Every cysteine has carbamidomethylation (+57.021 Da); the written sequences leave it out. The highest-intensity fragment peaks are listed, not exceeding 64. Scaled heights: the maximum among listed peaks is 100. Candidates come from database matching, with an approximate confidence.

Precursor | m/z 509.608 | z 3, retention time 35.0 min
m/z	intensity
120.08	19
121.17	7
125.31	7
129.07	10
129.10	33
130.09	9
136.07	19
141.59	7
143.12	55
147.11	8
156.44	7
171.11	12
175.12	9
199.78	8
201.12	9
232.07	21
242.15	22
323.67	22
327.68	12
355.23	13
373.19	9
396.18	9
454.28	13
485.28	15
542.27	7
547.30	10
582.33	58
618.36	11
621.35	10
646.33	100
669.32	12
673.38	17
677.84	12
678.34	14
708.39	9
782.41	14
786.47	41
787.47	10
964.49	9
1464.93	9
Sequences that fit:
  LQINGQQVPLM(+15.99)NR | 0.90
Calculated mass: 1525.8035 Da | Intensity explained: 35% | Cleavages seen: 4 of 12 | Protein: RRM domain-containing protein (cfim-2, C1P629) | Protein's organism: Caenorhabditis elegans | Measured neutral mass: 1525.802 Da
Explained peaks:
120.08	19	?
121.17	7	?
125.31	7	?
129.07	10	?
129.10	33	?
130.09	9	?
136.07	19	?
141.59	7	?
143.12	55	?
147.11	8	?
156.44	7	?
171.11	12	?
175.12	9	y1+
199.78	8	?
201.12	9	?
232.07	21	?
242.15	22	b2+
323.67	22	y5++
327.68	12	?
355.23	13	?
373.19	9	?
396.18	9	?
454.28	13	?
485.28	15	y4-CH4SO+
542.27	7	?
547.30	10	?
582.33	58	y5-CH4SO+
618.36	11	?
621.35	10	?
646.33	100	y5+
669.32	12	?
673.38	17	?
677.84	12	?
678.34	14	?
708.39	9	?
782.41	14	b7+
786.47	41	?
787.47	10	?
964.49	9	?
1464.93	9	?

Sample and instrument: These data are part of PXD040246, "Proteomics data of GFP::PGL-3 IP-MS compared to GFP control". The sample was obtained from Caenorhabditis elegans. Recorded for this sample: material: embryos; treatment: heat stress (26 °C); extract: GFP-Trap immunoprecipitation. Proteins were cut into peptides with trypsin. Instrument: Orbitrap Exploris 480, HCD.